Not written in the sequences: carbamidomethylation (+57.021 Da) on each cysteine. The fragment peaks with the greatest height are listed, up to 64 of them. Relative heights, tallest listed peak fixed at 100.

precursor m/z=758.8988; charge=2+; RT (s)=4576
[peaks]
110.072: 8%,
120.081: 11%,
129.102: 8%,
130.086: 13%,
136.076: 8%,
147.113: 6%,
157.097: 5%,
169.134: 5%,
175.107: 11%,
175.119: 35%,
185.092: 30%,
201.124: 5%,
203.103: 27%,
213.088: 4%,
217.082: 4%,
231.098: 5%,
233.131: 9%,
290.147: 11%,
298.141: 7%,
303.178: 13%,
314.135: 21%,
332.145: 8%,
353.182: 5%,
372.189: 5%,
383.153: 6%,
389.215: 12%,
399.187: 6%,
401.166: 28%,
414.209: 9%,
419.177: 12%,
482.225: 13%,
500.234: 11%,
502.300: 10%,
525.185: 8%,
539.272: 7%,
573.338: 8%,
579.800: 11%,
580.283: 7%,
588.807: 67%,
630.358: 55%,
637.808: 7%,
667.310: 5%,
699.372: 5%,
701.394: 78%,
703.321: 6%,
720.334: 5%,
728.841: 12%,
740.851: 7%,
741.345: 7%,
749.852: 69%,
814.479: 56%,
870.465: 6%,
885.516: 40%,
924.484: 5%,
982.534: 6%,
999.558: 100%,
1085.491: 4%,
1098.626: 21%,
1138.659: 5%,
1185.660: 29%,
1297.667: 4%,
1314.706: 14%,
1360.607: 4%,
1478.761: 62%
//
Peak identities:
y1	175.119
y2	290.147
y3	389.215
y4	502.300
y5	573.338
y6	630.358
y7	701.394
y8	814.479
y9	885.516
y10	999.558
y11	1098.626
y12	1185.660
y13	1314.706
b2	203.103
b3	332.145
b4	419.177
b7	703.321
y3-17	372.189
y10-17	982.534
y13-17	1297.667
y14-18^2+	699.372
b2-18	185.092
b3-18	314.135
b4-18	401.166
b5-18	500.234
a2	175.107
int. TE-18	213.088
int. ES	217.082
int. TE	231.098
Best match: TTESVNALAGALVDR
Confidence: 0.99
Elemental formula: C63H109N19O24
Bond coverage: 13 of 14
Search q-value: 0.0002
From protein: Methenyltetrahydromethanopterin cyclohydrolase (mch, A0ABX6EIA6)
Residues: 11-25
Observed mass: 1515.783 Da
Order taken from the database: none

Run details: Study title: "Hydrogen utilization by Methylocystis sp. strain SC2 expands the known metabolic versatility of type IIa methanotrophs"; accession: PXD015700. The material is from Methylocystis hydrogenophila. Digestion: trypsin. Instrument | Q Exactive.